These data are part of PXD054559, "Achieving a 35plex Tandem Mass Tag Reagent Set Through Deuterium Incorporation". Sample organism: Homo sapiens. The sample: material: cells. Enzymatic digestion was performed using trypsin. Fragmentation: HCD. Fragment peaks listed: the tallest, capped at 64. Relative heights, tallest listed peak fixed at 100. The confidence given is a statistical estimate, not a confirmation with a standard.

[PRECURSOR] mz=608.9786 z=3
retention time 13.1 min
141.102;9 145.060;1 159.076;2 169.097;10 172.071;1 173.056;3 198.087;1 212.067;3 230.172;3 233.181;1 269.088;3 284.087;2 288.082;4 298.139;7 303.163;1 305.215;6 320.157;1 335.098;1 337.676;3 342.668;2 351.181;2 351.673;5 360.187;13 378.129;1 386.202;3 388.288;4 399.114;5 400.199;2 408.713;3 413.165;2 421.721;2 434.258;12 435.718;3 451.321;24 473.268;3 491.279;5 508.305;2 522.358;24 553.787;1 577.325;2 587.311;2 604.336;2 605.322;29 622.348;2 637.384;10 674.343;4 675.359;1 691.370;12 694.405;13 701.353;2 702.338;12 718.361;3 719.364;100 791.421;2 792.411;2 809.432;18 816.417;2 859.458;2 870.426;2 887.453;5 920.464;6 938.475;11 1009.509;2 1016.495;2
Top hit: [TMTpro]-EGNNPAEN[Deamidated]GDAK[TMTpro]
Confidence in the match: high, 99%
Lower-ranked matches: none in contention
Modified residues: a TMTpro tag on the N-terminus, deamidation on N8 and a TMTpro tag on K12 | Chemical formula: C63[13C]14H123N17[15N]4O29 | Theoretical neutral mass: 1823.9147 Da | Explained intensity: 81% | Cleavages seen: 11 of 11 | Precursor neutral mass: 1823.914 Da | Order not shown by the fragments: none
Interpreted peaks: 451.321 = y(1) | 522.358 = y(2) | 637.384 = y(3) | 694.405 = y(4) | 809.432 = y(5) | 938.475 = y(6) | 1009.509 = y(7) | 553.787 = y(8)^2 | 434.258 = b(1) | 491.279 = b(2) | 605.322 = b(3) | 719.364 = b(4) | 816.417 = b(5) | 887.453 = b(6) | 1016.495 = b(7) | 791.421 = y(5)-H2O | 792.411 = y(5)-NH3 | 920.464 = y(6)-H2O | 473.268 = b(2)-H2O | 587.311 = b(3)-H2O | 701.353 = b(4)-H2O | 702.338 = b(4)-NH3 | 870.426 = b(6)-NH3 | 577.325 = a(3) | 691.370 = a(4) | 859.458 = a(6) | 141.102 = internal-PA-CO | 145.060 = internal-N[Deamidated]G-CO | 169.097 = internal-PA | 172.071 = internal-GN | 173.056 = internal-N[Deamidated]G | 288.082 = internal-N[Deamidated]GD | 298.139 = internal-PAE | 413.165 = internal-PAEN[Deamidated] | 305.215 = whole tag